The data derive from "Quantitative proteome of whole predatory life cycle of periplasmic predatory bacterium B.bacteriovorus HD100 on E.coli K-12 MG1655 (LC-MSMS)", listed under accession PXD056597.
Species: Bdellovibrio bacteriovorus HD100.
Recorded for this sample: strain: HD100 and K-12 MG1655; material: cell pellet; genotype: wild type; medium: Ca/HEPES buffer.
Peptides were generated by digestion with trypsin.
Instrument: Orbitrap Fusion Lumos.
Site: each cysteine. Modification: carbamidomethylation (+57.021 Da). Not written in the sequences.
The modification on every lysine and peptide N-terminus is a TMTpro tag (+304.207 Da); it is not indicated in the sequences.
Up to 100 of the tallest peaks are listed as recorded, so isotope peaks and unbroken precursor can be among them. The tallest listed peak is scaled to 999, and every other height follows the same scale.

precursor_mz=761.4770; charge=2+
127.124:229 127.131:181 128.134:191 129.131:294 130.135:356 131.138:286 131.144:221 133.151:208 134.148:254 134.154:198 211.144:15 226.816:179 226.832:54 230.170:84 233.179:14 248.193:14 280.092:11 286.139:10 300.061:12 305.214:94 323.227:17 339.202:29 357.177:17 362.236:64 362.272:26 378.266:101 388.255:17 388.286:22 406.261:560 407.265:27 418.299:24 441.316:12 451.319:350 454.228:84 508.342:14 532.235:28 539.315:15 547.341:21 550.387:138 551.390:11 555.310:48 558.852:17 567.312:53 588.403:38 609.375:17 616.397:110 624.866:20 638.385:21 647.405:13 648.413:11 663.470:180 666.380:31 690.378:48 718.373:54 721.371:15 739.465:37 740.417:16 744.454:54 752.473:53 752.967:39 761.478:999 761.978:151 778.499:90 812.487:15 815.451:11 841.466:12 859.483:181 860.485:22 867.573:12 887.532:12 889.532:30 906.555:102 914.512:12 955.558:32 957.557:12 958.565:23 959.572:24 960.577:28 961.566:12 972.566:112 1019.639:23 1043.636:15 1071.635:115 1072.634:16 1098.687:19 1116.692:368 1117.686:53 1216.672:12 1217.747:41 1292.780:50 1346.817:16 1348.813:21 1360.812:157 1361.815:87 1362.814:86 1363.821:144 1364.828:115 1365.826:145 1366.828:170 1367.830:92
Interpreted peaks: {"761.478": "precursor++", "406.261": "b1+", "1116.692": "y7+", "130.135": "reporter ion", "451.319": "y1+", "129.131": "reporter ion", "131.138": "reporter ion", "134.148": "reporter ion", "127.124": "reporter ion", "131.144": "reporter ion", "133.151": "reporter ion", "134.154": "reporter ion", "128.134": "reporter ion", "127.131": "reporter ion", "859.483": "b5+", "663.470": "y3+", "761.978": "precursor++ 13C", "550.387": "y2+", "1071.635": "b7+", "972.566": "b6+", "616.397": "b3+", "906.555": "y5+", "378.266": "a1+", "305.214": "whole tag", "778.499": "y4+", "454.228": "internal PIQD", "744.454": "b4+", "567.312": "internal PIQDL", "1117.686": "y7+ 13C", "752.473": "precursor-H2O++", "752.967": "precursor-H2O++ 13C", "588.403": "a3+", "666.380": "internal PIQDLV", "889.532": "y5-NH3+", "339.202": "internal PIQ", "407.265": "b1+ 13C", "1019.639": "y6+", "860.485": "b5+ 13C", "1098.687": "y7-H2O+", "558.852": "y7++", "357.177": "internal IQD", "1072.634": "b7+ 13C", "1043.636": "a7+", "211.144": "internal PI", "841.466": "b5-H2O+", "551.390": "y2+ 13C"}
Best candidate: TPIQDLVK
Confidence: 0.99
Modified residues: only the fixed ones; Precursor error: -1.9 ppm; Taxon: Bdellovibrio bacteriovorus; Stretches of unproven order: none